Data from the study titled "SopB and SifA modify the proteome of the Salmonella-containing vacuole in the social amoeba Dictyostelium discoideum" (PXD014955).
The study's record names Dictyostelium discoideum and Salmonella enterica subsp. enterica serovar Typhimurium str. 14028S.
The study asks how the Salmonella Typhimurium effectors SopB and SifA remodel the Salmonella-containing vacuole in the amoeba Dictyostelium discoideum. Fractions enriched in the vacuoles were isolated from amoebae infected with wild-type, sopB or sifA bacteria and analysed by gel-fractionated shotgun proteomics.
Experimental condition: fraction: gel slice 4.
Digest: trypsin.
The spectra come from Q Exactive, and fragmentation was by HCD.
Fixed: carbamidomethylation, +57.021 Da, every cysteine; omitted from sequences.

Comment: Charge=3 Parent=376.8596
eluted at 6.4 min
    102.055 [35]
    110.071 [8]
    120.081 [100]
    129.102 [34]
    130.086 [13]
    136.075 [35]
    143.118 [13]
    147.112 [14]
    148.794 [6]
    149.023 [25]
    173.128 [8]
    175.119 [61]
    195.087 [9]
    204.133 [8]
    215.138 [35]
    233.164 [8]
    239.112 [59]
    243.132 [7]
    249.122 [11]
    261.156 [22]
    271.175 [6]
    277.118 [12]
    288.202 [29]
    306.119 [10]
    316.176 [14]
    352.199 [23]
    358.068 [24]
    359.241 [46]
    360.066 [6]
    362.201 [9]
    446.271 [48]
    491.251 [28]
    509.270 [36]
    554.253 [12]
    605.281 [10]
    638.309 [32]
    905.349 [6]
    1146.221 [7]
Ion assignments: 175.119 y1; 288.202 y2; 359.241 y3; 446.271 y4; 239.112 b2; 352.199 b3; 554.253 b5; 271.175 y2-NH3; 102.055 E immonium; 110.071 H immonium
Assignment: THISDESALR (0.99)
Elemental formula: C46H77N15O18
Backbone bonds with an ion: 7 of 9
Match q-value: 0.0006
Source protein: Alpha-protein kinase vwkA (vwkA, Q6B9X6)
Location: 63-72
Residues whose order the peaks leave open: T1-H2, S4-D5